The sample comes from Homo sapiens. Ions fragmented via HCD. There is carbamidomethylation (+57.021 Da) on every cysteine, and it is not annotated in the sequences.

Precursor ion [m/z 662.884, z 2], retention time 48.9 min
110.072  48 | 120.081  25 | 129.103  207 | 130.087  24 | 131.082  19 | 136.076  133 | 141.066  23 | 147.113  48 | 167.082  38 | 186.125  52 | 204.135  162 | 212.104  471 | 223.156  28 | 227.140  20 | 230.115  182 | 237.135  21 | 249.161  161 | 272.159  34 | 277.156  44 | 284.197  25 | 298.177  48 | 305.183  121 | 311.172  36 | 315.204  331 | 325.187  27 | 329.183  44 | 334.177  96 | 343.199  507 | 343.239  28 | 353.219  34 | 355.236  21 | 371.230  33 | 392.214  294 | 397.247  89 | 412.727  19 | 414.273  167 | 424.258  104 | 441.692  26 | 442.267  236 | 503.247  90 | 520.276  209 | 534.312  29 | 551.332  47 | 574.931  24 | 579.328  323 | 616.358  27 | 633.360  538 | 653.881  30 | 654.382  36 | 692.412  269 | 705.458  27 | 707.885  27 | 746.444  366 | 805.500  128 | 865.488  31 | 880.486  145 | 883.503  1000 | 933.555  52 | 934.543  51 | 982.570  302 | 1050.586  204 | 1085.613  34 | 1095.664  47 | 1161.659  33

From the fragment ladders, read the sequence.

The precursor m/z of 662.884 at charge 2+ translates to a neutral mass of 1323.753 Da.

For the y series, read from the C-terminus and start from water plus a proton (19.018):
y1 147.113: +128.095 = K
y2 204.135: +57.022 = G
y3 305.183: +101.048 = T
y4 392.214: +87.031 = S
y5 520.276: +128.062 = Q
y6 633.360: +113.084 = L/I
y7 746.444: +113.084 = L/I
y8 883.503: +137.059 = H
y9 982.570: +99.067 = V
y10 1095.664: +113.094 = L/I
From the end of the y ladder to the whole peptide (MH+): 229.10 = tentatively Q + T, order unknown

Take a proton (1.007) as the start and read the b series from the N-terminus:
b ion 230.115: +229.108 = tentatively Q + T, order unknown
b ion 343.199: +113.084 = L/I
b ion 442.267: +99.068 = V
b ion 579.328: +137.061 = H
b ion 692.412: +113.084 = L/I
b ion 805.500: +113.088 = L/I
b ion 933.555: +128.055 = Q

From these steps alone: <gap 229.108>LVHLLQSTGK. Read L as L or I.

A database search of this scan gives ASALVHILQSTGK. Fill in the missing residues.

- ASA: calculated 229.106, observed 229.108
Whole peptide: calculated 1323.751 Da, measured 1323.753.

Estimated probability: 99%
Peak labels: 110.072 immonium H; 129.103 y1-H2O; 130.087 y1-NH3; 131.082 a2; 141.066 b2-H2O; 147.113 y1; 186.125 y2-H2O; 204.135 y2; 212.104 b3-H2O; 230.115 b3; 237.135 internal VH; 272.159 internal SAL; 284.197 internal ALV; 305.183 y3; 311.172 internal LQS-H2O; 315.204 a4; 325.187 b4-H2O; 329.183 internal LQS; 343.199 b4; 355.236 internal ILQ; 371.230 internal SALV; 392.214 y4; 414.273 a5; 424.258 b5-H2O; 442.267 b5; 503.247 y5-NH3; 520.276 y5; 551.332 a6; 579.328 b6; 633.360 y6; 653.881 p-H2O 2+; 654.382 p-H2O 2+ iso1; 692.412 b7; 746.444 y7; 805.500 b8; 865.488 y8-H2O; 883.503 y8; 933.555 b9; 982.570 y9; 1095.664 y10